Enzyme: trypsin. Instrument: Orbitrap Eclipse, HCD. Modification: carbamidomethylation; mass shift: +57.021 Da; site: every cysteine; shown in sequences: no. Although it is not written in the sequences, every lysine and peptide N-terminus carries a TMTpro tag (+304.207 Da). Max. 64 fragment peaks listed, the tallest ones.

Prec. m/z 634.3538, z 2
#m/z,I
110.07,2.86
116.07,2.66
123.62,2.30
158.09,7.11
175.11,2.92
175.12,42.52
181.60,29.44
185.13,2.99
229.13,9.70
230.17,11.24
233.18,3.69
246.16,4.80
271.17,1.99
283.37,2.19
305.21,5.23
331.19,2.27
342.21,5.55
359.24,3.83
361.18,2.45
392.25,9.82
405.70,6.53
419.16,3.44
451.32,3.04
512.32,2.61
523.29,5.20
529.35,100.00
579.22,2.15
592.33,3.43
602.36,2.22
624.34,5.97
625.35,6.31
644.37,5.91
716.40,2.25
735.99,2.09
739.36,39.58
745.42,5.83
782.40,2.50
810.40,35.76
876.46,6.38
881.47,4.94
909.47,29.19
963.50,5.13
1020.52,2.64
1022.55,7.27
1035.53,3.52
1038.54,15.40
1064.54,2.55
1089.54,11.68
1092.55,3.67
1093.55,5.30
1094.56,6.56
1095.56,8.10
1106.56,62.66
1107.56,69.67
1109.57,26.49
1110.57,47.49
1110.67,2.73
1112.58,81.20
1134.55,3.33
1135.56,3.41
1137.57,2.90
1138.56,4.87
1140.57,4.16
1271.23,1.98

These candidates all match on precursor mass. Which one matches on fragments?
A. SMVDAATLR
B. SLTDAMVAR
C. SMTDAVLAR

C
Per candidate, the matched b and y ions number 6 for A, 6 for B and 14 for C.

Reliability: 0.99
Annotated peaks:
  158.09 y1-NH3
  175.12 y1
  185.13 internal LA
  229.13 y2-NH3
  246.16 y2
  305.21 intact tag
  342.21 y3-NH3
  359.24 y3
  392.25 b1
  419.16 internal MTDA
  512.32 y5-NH3
  523.29 b2
  529.35 y5
  624.34 b3
  625.35 p-H2O++
  644.37 y6
  739.36 b4
  745.42 y7
  782.40 a5
  810.40 b5
  876.46 y8
  881.47 a6
  909.47 b6
  1022.55 b7